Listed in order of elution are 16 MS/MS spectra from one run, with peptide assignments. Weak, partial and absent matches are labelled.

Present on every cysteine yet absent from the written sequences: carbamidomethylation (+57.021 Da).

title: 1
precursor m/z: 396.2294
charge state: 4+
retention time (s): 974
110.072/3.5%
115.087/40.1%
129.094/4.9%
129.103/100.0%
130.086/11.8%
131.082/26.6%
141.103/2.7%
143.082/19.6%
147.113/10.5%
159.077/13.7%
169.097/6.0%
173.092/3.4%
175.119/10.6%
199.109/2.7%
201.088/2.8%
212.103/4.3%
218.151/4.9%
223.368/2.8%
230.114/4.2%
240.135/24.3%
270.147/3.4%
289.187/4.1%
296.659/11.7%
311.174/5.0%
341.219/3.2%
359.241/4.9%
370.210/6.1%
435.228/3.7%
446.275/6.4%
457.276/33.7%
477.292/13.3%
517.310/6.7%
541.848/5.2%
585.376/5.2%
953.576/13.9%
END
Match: AASAAEKPTAVKPAAAK
Est. probability: 99%
Competing matches: -
Explained peaks: 115.087 a2, 129.103 y1-H2O, 130.086 y1-NH3, 143.082 b2, 147.113 y1, 212.103 b3-H2O, 218.151 y2, 230.114 b3, 240.135 internal PAA, 270.147 internal PTA, 289.187 y3, 311.174 internal PAAA, 457.276 y5, 477.292 y10^2, 585.376 y6, 953.576 y10

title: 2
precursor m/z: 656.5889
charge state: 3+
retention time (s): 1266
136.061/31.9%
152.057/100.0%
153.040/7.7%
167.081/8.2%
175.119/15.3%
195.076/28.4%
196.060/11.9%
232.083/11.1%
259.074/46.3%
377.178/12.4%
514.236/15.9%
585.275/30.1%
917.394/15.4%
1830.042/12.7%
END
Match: EM[Oxidation]MDAQEAEANM[Oxidation]AHSDR
Est. probability: 80%
Competing matches: EMM[Oxidation]DAQEAEANM[Oxidation]AHSDR, probability 5%
The peaks do not settle the modification site.
Explained peaks (top candidate): 175.119 y1, 259.074 b2-H2O, 377.178 y3, 514.236 y4, 585.275 y5, 917.394 y8

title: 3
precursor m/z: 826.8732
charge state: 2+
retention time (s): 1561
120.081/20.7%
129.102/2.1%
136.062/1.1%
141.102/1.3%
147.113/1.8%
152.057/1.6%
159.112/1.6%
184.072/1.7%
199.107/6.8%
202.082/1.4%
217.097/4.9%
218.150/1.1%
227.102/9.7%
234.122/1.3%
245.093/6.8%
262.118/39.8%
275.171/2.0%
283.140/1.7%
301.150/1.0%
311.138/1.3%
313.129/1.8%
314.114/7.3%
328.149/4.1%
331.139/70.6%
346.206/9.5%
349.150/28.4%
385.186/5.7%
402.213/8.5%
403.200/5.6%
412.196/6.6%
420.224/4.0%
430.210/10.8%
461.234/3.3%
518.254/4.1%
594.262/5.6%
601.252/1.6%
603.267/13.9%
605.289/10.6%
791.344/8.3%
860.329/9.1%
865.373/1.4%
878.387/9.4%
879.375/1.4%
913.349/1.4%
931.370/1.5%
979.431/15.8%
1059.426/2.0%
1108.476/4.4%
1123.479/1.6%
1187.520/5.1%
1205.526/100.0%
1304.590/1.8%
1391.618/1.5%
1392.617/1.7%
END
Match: FNSVPETSGESGDAGAK
Est. probability: 99%
Competing matches: -
Explained peaks: 120.081 immonium F, 129.102 y1-H2O, 147.113 y1, 184.072 internal NS-H2O, 199.107 internal PE-CO, 202.082 internal NS, 218.150 y2, 227.102 internal PE, 234.122 a2, 245.093 b2-NH3, 262.118 b2, 275.171 y3, 283.140 internal NSV-H2O, 301.150 internal NSV, 328.149 internal PET, 331.139 b3-H2O, 346.206 y4, 349.150 b3, 430.210 b4-H2O, 461.234 y5, 518.254 y6, 594.262 y13-H2O^2, 603.267 y13^2, 605.289 y7, 791.344 y9, 878.387 y10, 979.431 y11, 1108.476 y12, 1187.520 y13-H2O, 1205.526 y13, 1304.590 y14, 1391.618 y15, 1392.617 y15 iso1

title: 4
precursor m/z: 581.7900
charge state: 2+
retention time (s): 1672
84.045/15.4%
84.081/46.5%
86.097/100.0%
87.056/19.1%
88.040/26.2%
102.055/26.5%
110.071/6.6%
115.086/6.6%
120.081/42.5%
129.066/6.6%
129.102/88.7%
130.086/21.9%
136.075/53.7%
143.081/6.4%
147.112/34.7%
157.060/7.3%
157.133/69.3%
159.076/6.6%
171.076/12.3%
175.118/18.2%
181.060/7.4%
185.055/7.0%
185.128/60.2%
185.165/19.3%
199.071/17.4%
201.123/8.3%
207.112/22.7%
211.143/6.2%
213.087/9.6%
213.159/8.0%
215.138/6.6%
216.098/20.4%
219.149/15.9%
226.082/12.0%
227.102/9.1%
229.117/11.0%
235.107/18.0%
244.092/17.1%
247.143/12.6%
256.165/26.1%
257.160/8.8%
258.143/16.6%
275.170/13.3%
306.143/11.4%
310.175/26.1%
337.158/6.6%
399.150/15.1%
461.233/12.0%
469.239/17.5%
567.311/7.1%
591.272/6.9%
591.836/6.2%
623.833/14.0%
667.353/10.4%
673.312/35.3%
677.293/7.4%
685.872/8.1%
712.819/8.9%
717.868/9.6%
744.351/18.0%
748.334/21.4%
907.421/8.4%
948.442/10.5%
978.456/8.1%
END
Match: ALAYAPDADQK
Est. probability: 99%
Competing matches: -
Explained peaks: 84.045 immonium Q-NH3, 84.081 immonium K-NH3, 86.097 immonium L/I, 88.040 immonium D, 129.102 y1-H2O, 130.086 y1-NH3, 136.075 immonium Y, 147.112 y1, 157.133 a2, 185.128 b2, 256.165 b3, 257.160 y2-H2O, 258.143 y2-NH3, 275.170 y2, 306.143 internal AYA, 337.158 y6^2, 399.150 internal PDAD, 461.233 y4, 673.312 y6, 744.351 y7, 907.421 y8, 978.456 y9

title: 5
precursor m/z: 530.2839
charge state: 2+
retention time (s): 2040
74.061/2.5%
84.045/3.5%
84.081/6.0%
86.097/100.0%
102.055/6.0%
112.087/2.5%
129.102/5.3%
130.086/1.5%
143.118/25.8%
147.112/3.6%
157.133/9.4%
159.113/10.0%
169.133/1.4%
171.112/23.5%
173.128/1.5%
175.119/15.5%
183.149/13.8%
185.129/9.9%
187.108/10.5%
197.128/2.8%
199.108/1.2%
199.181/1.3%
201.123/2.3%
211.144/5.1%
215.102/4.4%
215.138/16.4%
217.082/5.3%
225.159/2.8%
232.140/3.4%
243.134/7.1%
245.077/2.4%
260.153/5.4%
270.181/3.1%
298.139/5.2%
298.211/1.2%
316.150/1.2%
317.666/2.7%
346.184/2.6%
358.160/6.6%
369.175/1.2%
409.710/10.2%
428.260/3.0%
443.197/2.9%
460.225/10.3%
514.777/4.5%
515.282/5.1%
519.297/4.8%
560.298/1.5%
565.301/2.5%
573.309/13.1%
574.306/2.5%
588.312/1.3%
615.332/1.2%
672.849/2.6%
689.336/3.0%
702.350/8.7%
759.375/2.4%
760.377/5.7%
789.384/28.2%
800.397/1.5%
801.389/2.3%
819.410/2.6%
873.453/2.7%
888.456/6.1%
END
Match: LLMEINNGR
Est. probability: 99%
Competing matches: -
Explained peaks: 84.045 immonium E-H2O, 86.097 immonium L/I, 102.055 immonium E, 112.087 immonium R-NH3, 175.119 y1, 199.181 a2, 232.140 y2, 346.184 y3, 443.197 y4-NH3, 460.225 y4, 573.309 y5, 702.350 y6

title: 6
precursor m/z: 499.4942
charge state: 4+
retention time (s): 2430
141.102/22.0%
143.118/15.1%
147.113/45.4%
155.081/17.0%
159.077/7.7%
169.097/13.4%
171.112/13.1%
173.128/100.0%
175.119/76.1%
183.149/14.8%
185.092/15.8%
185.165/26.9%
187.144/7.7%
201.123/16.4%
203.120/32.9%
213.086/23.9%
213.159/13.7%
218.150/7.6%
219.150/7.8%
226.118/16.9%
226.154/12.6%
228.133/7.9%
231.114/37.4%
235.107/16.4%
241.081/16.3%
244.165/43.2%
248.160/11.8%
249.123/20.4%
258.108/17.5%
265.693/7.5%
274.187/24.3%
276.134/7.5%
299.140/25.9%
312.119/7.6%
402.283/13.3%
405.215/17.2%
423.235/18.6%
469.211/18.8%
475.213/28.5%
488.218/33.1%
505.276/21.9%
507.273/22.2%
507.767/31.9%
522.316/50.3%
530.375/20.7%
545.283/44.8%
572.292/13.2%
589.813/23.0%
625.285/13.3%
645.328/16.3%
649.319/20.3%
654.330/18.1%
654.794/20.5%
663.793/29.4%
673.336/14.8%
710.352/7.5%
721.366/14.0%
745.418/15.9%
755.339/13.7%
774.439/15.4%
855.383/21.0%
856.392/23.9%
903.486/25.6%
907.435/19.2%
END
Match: MVQEAEEFQEEDKKVR
Est. probability: 99%
Competing matches: -
Explained peaks: 175.119 y1, 203.120 a2, 231.114 b2, 265.693 y4^2, 274.187 y2, 402.283 y3, 488.218 b4, 507.273 y8-H2O^2, 507.767 y8-NH3^2, 530.375 y4, 589.813 y9^2, 645.328 y10-H2O^2, 654.330 y10^2, 710.352 y11-NH3^2, 774.439 y6, 903.486 y7

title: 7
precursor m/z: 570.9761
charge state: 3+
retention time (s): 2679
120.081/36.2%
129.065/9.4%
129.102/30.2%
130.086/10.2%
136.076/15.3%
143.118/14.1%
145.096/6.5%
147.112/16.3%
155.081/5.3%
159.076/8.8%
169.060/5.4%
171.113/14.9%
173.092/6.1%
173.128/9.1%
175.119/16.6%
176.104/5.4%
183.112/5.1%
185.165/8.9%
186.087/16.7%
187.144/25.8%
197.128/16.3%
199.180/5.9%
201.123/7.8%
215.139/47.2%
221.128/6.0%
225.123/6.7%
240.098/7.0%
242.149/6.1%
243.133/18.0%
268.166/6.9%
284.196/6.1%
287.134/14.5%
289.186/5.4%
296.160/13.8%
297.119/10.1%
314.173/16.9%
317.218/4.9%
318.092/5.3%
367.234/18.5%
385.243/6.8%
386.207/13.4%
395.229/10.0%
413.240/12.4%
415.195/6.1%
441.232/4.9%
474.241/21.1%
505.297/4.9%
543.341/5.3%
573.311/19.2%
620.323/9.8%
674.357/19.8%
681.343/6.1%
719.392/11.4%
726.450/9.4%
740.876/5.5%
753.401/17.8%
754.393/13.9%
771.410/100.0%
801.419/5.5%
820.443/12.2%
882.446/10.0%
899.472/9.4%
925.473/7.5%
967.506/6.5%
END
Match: ELAVITGQQPTVNNAR
Est. probability: 99%
Competing matches: -
Explained peaks: 143.118 internal AV-CO, 159.076 internal TG, 171.113 internal AV, 173.128 internal TV-CO, 175.119 y1, 183.112 internal TV-H2O, 186.087 internal GQ, 201.123 internal TV, 215.139 a2, 225.123 b2-H2O, 243.133 b2, 284.196 internal LAV, 287.134 internal TGQ, 296.160 b3-H2O, 314.173 b3, 385.243 a4, 386.207 y7^2, 395.229 b4-H2O, 413.240 b4, 415.195 internal TGQQ, 441.232 y8-H2O^2, 474.241 y4, 573.311 y5, 674.357 y6, 753.401 y7-H2O, 771.410 y7, 882.446 y8-NH3, 899.472 y8

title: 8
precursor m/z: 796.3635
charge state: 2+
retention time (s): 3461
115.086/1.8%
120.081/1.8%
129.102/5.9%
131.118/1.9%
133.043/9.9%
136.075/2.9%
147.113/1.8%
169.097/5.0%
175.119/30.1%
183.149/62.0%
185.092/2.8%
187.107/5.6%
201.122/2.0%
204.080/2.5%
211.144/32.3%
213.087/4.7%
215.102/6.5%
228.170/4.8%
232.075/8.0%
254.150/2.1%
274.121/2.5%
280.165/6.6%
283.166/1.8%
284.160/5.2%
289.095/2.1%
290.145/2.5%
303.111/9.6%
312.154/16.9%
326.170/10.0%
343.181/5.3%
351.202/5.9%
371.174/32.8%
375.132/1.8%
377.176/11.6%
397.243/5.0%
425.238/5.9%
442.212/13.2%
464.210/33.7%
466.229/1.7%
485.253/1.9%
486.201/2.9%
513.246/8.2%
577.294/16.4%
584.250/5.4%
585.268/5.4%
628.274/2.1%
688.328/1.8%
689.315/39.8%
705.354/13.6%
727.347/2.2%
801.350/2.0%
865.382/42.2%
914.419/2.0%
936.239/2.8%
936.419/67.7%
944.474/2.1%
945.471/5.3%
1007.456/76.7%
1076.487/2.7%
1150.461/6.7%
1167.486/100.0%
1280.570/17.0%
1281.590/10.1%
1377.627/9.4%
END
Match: VDPLCAACQISSDR
Est. probability: 99%
Competing matches: -
Explained peaks: 133.043 immonium C(cam), 175.119 y1, 183.149 internal PL-CO, 185.092 internal DP-CO, 187.107 a2, 201.122 internal IS, 204.080 internal CA-CO, 211.144 internal PL, 213.087 internal DP, 215.102 b2, 232.075 internal CA, 274.121 internal LC, 284.160 a3, 289.095 internal CQ, 290.145 y2, 303.111 internal CAA, 312.154 b3, 326.170 internal DPL, 371.174 internal PLC, 377.176 y3, 397.243 a4, 425.238 b4, 442.212 internal PLCA, 464.210 y4, 486.201 internal DPLC, 513.246 internal PLCAA, 577.294 y5, 584.250 y10^2, 585.268 b5, 688.328 y6-NH3, 689.315 y12^2, 705.354 y6, 727.347 b7, 865.382 y7, 936.419 y8, 1007.456 y9, 1150.461 y10-NH3, 1167.486 y10, 1280.570 y11, 1377.627 y12

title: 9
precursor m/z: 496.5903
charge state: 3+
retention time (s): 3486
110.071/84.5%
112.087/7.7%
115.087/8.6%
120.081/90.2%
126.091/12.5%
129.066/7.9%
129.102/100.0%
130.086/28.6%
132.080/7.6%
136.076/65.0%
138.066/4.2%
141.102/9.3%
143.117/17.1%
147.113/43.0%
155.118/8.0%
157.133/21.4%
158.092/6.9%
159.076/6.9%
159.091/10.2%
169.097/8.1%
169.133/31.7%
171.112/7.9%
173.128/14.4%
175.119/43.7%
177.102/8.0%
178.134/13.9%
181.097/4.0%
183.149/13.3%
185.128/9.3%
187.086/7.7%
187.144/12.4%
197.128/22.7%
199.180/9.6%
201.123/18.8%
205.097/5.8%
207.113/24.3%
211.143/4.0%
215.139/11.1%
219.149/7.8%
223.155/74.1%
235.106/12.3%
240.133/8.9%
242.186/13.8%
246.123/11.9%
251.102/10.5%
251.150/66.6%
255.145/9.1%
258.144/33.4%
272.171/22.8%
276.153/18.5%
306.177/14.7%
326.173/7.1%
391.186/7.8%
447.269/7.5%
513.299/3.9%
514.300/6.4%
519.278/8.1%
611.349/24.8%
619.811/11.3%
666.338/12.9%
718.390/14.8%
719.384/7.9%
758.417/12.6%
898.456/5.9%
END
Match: HLPVEM[Oxidation]VFKDEK
Est. probability: 99%
Competing matches: -
Explained peaks: 110.071 immonium H, 120.081 immonium F, 129.102 y1-H2O, 130.086 y1-NH3, 147.113 y1, 187.086 y3-H2O^2, 223.155 a2, 251.150 b2, 258.144 y2-H2O, 276.153 y2, 326.173 internal PVE, 391.186 y3, 447.269 b4, 519.278 y4, 666.338 y5, 758.417 b7-CH4SO

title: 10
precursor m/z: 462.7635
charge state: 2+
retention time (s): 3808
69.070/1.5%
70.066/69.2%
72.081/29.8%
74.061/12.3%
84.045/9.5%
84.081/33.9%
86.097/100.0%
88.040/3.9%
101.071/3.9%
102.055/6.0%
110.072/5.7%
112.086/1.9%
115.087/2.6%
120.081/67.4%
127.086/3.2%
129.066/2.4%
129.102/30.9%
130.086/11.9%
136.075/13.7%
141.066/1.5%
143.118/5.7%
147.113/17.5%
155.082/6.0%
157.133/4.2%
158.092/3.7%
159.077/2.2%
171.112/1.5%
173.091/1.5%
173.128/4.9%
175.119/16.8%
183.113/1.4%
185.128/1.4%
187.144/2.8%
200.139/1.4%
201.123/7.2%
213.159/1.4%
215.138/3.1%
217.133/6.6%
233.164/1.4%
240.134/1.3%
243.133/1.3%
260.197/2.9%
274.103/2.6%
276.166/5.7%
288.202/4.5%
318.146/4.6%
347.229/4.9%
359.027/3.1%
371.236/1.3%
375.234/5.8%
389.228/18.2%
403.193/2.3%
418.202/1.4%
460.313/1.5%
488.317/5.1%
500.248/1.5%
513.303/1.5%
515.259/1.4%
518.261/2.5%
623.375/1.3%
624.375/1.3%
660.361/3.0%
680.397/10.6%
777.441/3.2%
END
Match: FPGYLSIK
Est. probability: 99%
Competing matches: -
Explained peaks: 70.066 immonium P, 84.081 immonium K-NH3, 86.097 immonium L/I, 120.081 immonium F, 127.086 internal PG-CO, 129.102 y1-H2O, 130.086 y1-NH3, 136.075 immonium Y, 147.113 y1, 155.082 internal PG, 173.128 internal LS-CO, 183.113 internal LS-H2O, 201.123 internal LS, 217.133 a2, 260.197 y2, 318.146 internal PGY, 347.229 y3, 389.228 y7^2, 460.313 y4, 518.261 internal PGYLS, 623.375 y5, 680.397 y6

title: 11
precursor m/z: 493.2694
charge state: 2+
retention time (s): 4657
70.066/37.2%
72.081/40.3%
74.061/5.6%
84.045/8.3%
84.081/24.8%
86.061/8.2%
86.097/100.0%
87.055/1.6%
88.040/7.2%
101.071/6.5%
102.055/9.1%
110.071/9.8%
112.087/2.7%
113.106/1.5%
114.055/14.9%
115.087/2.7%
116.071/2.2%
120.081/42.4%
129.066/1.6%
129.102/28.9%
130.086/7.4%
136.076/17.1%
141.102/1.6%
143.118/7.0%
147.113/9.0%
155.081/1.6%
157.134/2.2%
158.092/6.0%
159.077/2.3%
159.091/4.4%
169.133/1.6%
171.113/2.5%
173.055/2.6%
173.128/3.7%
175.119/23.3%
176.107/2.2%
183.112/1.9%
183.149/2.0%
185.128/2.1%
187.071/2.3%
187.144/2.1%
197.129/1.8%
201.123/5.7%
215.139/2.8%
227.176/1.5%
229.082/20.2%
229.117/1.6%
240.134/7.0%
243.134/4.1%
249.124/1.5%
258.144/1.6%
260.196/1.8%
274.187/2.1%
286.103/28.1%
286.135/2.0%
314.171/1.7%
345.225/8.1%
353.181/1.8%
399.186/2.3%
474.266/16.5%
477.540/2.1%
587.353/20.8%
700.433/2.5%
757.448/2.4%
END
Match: [Acetyl]-ADGLLEAVR
Est. probability: 99%
Competing matches: -
Explained peaks: 72.081 immonium V, 84.045 immonium E-H2O, 86.061 a1, 86.097 immonium L/I, 88.040 immonium D, 102.055 immonium E, 112.087 immonium R-NH3, 114.055 b1, 143.118 internal GL-CO, 158.092 y1-NH3, 171.113 internal GL, 173.055 internal DG, 175.119 y1, 215.139 internal LE-CO, 227.176 internal LL, 229.082 b2, 243.134 internal LE, 274.187 y2, 286.103 b3, 314.171 internal LEA, 345.225 y3, 399.186 b4, 474.266 y4, 587.353 y5, 700.433 y6, 757.448 y7

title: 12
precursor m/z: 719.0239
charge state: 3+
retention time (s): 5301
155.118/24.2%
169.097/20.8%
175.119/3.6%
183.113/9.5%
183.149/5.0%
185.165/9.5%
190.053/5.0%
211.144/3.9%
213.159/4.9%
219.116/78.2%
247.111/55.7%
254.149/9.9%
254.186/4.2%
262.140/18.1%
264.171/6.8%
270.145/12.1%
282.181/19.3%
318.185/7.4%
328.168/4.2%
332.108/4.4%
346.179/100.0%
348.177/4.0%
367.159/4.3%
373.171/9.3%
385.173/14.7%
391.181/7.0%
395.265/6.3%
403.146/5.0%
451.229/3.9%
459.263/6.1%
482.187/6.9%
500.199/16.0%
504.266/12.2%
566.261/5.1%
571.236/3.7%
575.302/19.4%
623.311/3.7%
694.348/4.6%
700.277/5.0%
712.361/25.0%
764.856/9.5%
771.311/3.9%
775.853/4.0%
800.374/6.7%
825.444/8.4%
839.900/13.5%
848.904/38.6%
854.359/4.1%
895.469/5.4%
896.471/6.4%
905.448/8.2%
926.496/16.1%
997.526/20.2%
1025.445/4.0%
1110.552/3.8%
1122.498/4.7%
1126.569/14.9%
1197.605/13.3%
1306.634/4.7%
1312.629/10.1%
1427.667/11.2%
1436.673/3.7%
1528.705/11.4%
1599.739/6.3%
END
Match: M[Oxidation]VVLPATDDAEATLHALEDK
Est. probability: 99%
Competing matches: -
Explained peaks: 169.097 internal PA, 183.113 b2-CH4SO, 183.149 internal LP-CO, 185.165 internal VL-CO, 211.144 internal LP, 213.159 internal VL, 219.116 a2, 247.111 b2, 262.140 y2, 270.145 internal PAT, 282.181 b3-CH4SO, 318.185 a3, 328.168 b3-H2O, 332.108 internal TDD, 346.179 b3, 348.177 y6-NH3^2, 373.171 y3-H2O, 385.173 internal PATD, 391.181 y3, 395.265 b4-CH4SO, 403.146 internal ATDD, 451.229 internal HALE, 459.263 b4, 500.199 internal PATDD, 504.266 y4, 571.236 internal PATDDA, 575.302 y5, 694.348 y6-H2O, 712.361 y6, 764.856 y14^2, 800.374 y15^2, 825.444 y7, 839.900 y16-H2O^2, 848.904 y16^2, 905.448 y17^2, 926.496 y8, 997.526 y9, 1126.569 y10, 1197.605 y11, 1312.629 y12, 1427.667 y13, 1528.705 y14, 1599.739 y15

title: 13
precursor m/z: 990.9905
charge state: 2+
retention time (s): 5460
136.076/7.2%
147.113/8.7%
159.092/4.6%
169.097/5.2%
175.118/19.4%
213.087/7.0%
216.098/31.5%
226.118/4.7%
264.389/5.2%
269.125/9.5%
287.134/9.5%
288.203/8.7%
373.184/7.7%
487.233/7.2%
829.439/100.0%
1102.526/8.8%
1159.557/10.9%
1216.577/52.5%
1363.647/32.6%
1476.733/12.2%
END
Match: NTAFALFGGSADPSVEELR
Est. probability: 99%
Competing matches: -
Explained peaks: 175.118 y1, 213.087 internal DP, 216.098 b2, 269.125 b3-H2O, 287.134 b3, 288.203 y2, 487.233 b5-H2O, 829.439 y7, 1102.526 y10, 1159.557 y11, 1216.577 y12, 1363.647 y13, 1476.733 y14

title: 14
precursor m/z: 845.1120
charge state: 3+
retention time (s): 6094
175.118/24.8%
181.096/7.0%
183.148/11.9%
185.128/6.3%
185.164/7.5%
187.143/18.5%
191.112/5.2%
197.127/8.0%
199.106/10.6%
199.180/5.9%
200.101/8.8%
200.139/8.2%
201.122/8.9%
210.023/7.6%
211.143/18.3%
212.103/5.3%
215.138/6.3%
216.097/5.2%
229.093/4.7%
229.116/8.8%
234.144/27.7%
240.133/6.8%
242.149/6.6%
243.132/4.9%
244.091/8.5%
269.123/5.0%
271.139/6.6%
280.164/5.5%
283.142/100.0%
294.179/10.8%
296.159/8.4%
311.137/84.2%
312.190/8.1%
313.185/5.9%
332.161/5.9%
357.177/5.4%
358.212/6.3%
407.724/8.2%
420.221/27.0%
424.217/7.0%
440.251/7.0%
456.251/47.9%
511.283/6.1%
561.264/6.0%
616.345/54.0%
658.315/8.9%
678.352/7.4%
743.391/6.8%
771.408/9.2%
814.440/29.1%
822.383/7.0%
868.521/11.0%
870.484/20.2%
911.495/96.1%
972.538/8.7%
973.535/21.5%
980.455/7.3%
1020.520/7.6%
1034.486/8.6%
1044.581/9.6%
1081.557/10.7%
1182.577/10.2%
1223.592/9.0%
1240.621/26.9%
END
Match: FYLPLTQAM[Oxidation]LVGGNTPPTPVWSK
Est. probability: 90%
Competing matches: -
Explained peaks: 181.096 internal TP-H2O, 183.148 internal LP-CO, 187.143 internal LT-CO, 197.127 internal PV, 199.106 internal TP, 200.101 internal QA, 211.143 internal LP, 215.138 internal LT, 216.097 internal NT, 229.093 internal GGN, 234.144 y2, 283.142 a2, 294.179 internal PLT-H2O, 296.159 internal TPP, 311.137 b2, 312.190 internal PLT, 332.161 internal AM[Oxidation]L, 407.724 y7^2, 420.221 y3, 424.217 b3, 440.251 internal PLTQ, 456.251 y8^2, 511.283 internal PLTQA, 616.345 y5, 658.315 internal PLTQAM[Oxidation], 678.352 internal PPTPVW, 814.440 y7, 911.495 y8, 1223.592 y12-NH3, 1240.621 y12

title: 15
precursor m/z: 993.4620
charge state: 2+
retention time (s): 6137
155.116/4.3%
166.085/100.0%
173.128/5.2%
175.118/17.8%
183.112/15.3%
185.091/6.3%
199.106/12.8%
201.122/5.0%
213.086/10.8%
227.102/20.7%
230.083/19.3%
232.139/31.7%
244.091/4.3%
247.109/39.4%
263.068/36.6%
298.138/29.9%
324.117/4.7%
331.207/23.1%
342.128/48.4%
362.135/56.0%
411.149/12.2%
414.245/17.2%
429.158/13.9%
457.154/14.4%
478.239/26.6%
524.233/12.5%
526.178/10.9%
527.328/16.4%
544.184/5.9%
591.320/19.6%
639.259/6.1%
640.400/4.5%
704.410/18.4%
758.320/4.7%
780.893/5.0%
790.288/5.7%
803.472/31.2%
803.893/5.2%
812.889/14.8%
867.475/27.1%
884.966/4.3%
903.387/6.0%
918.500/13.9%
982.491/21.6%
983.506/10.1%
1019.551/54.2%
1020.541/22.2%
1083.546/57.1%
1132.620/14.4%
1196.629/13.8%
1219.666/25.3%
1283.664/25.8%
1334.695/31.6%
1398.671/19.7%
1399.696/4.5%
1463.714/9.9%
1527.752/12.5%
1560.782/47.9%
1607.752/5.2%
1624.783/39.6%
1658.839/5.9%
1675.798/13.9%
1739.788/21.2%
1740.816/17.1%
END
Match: VM[Oxidation]DPEDSITDYLLM[Oxidation]VGR
Est. probability: 99%
Competing matches: -
Explained peaks: 173.128 internal SI-CO, 175.118 y1, 183.112 b2-CH4SO, 185.091 internal DP-CO, 199.106 internal PE-CO, 201.122 internal SI, 213.086 internal DP, 227.102 internal PE, 232.139 y2, 247.109 b2, 263.068 internal M[Oxidation]D, 298.138 b3-CH4SO, 324.117 internal DPE-H2O, 331.207 y3, 342.128 internal DPE, 362.135 b3, 414.245 y4-CH4SO, 429.158 internal PEDS, 457.154 internal DPED, 478.239 y4, 524.233 b5-CH4SO, 527.328 y5-CH4SO, 591.320 y5, 639.259 b6-CH4SO, 704.410 y6, 780.893 y14-CH4SO^2, 790.288 b7, 803.472 y7-CH4SO, 803.893 y14-H2O^2, 812.889 y14^2, 867.475 y7, 903.387 b8, 918.500 y8-CH4SO, 982.491 y8, 1019.551 y9-CH4SO, 1083.546 y9, 1196.629 y10, 1219.666 y11-CH4SO, 1283.664 y11, 1334.695 y12-CH4SO, 1398.671 y12, 1527.752 y13, 1560.782 y14-CH4SO, 1607.752 y14-NH3, 1624.783 y14, 1739.788 y15

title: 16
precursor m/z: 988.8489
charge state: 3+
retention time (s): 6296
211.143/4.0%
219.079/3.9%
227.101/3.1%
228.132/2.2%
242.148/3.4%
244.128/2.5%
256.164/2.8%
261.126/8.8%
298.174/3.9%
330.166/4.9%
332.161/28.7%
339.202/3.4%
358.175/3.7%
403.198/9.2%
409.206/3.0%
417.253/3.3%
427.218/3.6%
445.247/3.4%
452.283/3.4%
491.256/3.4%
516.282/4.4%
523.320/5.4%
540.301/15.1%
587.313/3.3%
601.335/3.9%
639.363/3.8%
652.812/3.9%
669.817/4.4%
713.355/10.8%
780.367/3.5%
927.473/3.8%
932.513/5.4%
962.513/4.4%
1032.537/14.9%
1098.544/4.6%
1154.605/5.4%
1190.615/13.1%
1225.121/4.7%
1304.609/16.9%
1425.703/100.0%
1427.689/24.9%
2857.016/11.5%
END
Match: LAM[Oxidation]LAAAGWPISELVPHGSDSILQSTAGR
Est. probability: 90%
Competing matches: -
Explained peaks: 211.143 internal PI, 219.079 internal AM[Oxidation], 242.148 internal LQ, 256.164 internal LAA, 261.126 internal M[Oxidation]L, 298.174 internal PIS, 330.166 internal ISE, 332.161 b3, 403.198 internal AM[Oxidation]LA, 417.253 a4, 427.218 internal PISE, 445.247 b4, 452.283 b5-CH4SO, 491.256 y5, 516.282 b5, 523.320 b6-CH4SO, 540.301 internal PISEL, 713.355 y14^2, 927.473 y18^2, 932.513 y9, 1032.537 y20^2, 1225.121 y24^2, 1425.703 y14

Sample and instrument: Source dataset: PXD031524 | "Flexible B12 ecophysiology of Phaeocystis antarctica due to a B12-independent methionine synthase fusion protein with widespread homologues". Taxonomy: Phaeocystis antarctica. Digestion of the proteins employed trypsin. Run on Q Exactive.